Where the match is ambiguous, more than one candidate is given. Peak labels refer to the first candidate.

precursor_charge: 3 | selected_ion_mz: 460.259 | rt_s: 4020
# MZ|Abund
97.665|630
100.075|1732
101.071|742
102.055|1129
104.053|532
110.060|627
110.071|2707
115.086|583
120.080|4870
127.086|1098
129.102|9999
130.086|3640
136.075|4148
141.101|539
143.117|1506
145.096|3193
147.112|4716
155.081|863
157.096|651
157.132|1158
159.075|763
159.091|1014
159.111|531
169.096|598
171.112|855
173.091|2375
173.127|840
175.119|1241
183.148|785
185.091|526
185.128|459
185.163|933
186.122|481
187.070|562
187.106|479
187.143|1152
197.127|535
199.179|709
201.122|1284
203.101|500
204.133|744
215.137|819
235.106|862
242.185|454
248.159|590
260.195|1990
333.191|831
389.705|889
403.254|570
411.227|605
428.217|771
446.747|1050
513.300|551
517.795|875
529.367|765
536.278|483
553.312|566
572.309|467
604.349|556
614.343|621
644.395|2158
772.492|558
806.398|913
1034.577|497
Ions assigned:
120.08 immonium F
129.10 y1-H2O
130.09 y1-NH3
145.10 a2
147.11 y1
155.08 b2-H2O
173.09 b2
242.19 y2-H2O
260.20 y2
517.80 y9^2
529.37 y5
553.31 y10^2
644.40 y6
772.49 y7
1034.58 y9
Call: ATTADFKN(+0.98)GLVLK
Estimated probability: 99%
Mods: deamidation on N8
Molecular formula: C62H103N15O20
Explained intensity: 46%
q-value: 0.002
Order not shown by the fragments: A1-T2, D5-F6, G9-V11

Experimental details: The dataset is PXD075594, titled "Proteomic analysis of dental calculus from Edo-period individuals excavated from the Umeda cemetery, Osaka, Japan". Proteins were proteolysed with trypsin. Instrument and fragmentation method: Q Exactive Plus, HCD.